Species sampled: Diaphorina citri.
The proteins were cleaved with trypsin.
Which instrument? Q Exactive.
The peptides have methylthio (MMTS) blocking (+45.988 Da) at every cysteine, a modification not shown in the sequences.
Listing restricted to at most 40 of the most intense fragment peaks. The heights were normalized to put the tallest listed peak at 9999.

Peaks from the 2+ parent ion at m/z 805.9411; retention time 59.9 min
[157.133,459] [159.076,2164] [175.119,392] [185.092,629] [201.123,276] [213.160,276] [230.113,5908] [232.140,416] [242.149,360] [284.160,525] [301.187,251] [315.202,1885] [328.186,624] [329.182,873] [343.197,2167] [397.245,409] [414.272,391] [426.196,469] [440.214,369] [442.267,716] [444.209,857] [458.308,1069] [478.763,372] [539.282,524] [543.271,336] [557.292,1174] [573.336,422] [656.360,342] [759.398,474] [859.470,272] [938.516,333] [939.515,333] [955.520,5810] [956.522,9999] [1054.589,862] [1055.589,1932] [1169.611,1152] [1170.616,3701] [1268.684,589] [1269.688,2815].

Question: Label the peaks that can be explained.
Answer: y1 at 175.119, y2 at 232.140, y4 at 458.308, y5 at 573.336, y7 at 759.398, y9 at 955.520, y10 at 1054.589, y11 at 1169.611, y12 at 1268.684, b2 at 159.076, b3 at 230.113, b4 at 343.197, b5 at 442.267, b6 at 557.292, b7 at 656.360, b6-H2O at 539.282, a4 at 315.202, a5 at 414.272, int IV at 213.160, int GAI at 242.149, int IVD at 328.186

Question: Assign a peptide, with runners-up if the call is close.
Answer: TGAIVDVPVGEDLLGR - 99%

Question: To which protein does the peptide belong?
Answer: ATP synthase subunit alpha, mitochondrial-like (LOC103521981, A0A3Q0JIG8), residues 40 to 55 (shared; other genes: 1).